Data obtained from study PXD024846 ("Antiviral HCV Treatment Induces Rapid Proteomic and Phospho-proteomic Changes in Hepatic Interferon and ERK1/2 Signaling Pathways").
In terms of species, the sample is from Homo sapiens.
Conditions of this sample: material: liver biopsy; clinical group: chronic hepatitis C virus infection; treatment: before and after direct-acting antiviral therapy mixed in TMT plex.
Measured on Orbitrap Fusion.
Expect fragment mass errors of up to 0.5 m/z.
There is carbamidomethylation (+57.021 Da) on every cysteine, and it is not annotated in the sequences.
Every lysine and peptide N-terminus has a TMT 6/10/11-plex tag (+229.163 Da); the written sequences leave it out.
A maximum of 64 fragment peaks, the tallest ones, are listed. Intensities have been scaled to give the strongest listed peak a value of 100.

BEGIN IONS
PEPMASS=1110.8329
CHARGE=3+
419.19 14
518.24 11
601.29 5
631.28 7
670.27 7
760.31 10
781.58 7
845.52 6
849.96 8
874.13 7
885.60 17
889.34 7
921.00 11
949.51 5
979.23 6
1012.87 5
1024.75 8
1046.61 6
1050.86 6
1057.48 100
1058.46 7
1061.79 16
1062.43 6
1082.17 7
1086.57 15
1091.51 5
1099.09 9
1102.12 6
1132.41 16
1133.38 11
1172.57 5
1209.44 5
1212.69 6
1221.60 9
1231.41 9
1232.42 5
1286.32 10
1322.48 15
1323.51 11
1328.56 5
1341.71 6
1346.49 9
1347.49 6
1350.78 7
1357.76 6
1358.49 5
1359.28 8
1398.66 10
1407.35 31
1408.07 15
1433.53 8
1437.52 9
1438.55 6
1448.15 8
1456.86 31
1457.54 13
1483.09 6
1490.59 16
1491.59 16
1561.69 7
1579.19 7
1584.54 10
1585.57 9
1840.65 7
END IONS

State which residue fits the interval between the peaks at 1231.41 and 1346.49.
Here the gap is 115.08, a match for aspartate (D) with its residue mass of 115.03.

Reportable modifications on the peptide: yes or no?
Yes (phosphorylation on S5).

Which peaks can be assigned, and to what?
y3 at 419.19 | y4 at 518.24 | b4 at 601.29 | y5 at 631.28 | b5-H3PO4 at 670.27 | y6 at 760.31 | y14++ at 781.58 | y16++ at 845.52 | b14++ at 849.96 | y17++ at 874.13 | b15++ at 885.60 | y7 at 889.34 | b16++ at 921.00 | b17++ at 949.51 | b7 at 979.23 | y20++ at 1061.79 | b8-H2O at 1062.43 | y9 at 1132.41 | y9 isotope at 1133.38 | b22-H3PO4++ at 1172.57 | b9 at 1209.44 | b22-H2O++ at 1212.69 | b22++ at 1221.60 | y10 at 1231.41 | y10 isotope at 1232.42 | b23++ at 1286.32 | b10 at 1322.48 | b10 isotope at 1323.51 | y11-H2O at 1328.56 | b24-H2O++ at 1341.71 | y11 at 1346.49 | y11 isotope at 1347.49 | b24++ at 1350.78 | b25++ at 1407.35 | b26-H3PO4++ at 1408.07 | y12 at 1433.53 | b11 at 1437.52 | b11 isotope at 1438.55 | b26-H2O++ or b26-NH3++ at 1448.15 | b26++ at 1456.86 | y13 at 1490.59 | y13 isotope at 1491.59 | y14 at 1561.69 | b12 at 1584.54 | b12 isotope at 1585.57 | b16 at 1840.65

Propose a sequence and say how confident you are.
  TAQAS(ph)PNTELDFGGAAGSDVDQEEIVDER (probable, 95%)

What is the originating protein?
E3 ubiquitin-protein ligase RNF14 (RNF14, Q9UBS8), residues 158 to 186.

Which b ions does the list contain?
b4, b7, b9, b10, b11, b12, b14, b15, b16, b17, b22, b23, b24, b25 and b26.

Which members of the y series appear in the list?
y3, y4, y5, y6, y7, y9, y10, y11, y12, y13, y14, y16, y17 and y20.

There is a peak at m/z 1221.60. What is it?
m/z 1221.60 is assigned as b22++, that is, the first 22 residues (TAQASPNTELDFGGAAGSDVDQ), charge 2+.